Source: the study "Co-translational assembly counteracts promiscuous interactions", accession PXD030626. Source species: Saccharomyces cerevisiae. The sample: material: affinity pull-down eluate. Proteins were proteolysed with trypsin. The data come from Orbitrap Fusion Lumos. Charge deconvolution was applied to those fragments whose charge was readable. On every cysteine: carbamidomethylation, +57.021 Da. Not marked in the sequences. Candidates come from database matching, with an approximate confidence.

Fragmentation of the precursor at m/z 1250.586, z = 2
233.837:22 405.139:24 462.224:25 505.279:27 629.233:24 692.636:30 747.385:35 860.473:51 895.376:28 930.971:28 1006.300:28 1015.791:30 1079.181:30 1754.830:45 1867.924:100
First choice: EASDMVLTDDDFSTILTAIEEGK (prob. 0.60); or anything else (prob. 0.40)
Peak assignments: 462.224 [y4] | 747.385 [y7] | 860.473 [y8] | 1754.830 [y16] | 1867.924 [y17]